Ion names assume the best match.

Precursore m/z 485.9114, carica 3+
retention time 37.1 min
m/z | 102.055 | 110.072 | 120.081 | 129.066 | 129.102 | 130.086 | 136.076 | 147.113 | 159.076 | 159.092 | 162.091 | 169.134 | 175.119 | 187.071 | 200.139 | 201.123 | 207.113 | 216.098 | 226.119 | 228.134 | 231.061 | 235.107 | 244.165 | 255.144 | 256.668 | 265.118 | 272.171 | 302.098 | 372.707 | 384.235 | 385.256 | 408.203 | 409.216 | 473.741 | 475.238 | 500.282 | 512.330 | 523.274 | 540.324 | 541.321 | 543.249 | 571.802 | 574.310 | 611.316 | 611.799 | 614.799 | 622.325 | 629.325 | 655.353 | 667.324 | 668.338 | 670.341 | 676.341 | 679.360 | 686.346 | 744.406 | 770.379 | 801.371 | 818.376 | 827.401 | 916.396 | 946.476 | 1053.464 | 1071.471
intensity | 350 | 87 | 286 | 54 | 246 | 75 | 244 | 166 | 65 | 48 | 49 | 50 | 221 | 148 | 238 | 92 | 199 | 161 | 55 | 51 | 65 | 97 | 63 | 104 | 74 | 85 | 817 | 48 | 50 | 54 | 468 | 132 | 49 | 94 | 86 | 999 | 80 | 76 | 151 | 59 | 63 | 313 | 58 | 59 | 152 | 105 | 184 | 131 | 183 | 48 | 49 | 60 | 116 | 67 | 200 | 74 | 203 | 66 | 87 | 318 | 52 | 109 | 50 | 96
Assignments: immonium E 102.055, int GE-CO 159.076, y1 175.119, int GE 187.071, a2 200.139, b2 228.134, int DD 231.061, y2-NH3 255.144, y2 272.171, int DGE 302.098, b3 384.235, y3 385.256, y4 500.282, a5 512.330, b5 540.324, y5-H2O 611.316, y11(2+) 614.799, y5 629.325, b6 655.353, y6-H2O 668.338, y6 686.346, b7 770.379, y7 801.371, b8 827.401, y8 916.396, b10-H2O 1053.464, b10 1071.471
Likeliest peptide: NLRGVDDGEDIPR
Match confidence: 99%
Modifications: none
Calculated monoisotopic mass: 1454.7114 Da
Backbone bonds with an ion: 10 of 12
Organism: Homo sapiens
Observed mass: 1454.712 Da
Stretches of unproven order: N1-L2, G4-V5

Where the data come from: The sample under study is from Homo sapiens. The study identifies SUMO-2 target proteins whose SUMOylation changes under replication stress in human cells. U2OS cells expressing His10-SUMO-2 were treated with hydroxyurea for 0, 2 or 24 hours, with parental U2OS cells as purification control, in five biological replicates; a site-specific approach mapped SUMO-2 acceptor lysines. Experimental condition: strain: U2OS; treatment: hydroxyurea; time: 2 h; extract: His10-SUMO-2 conjugate purification (denaturing). Digestion protease: trypsin. Fragmentation = HCD.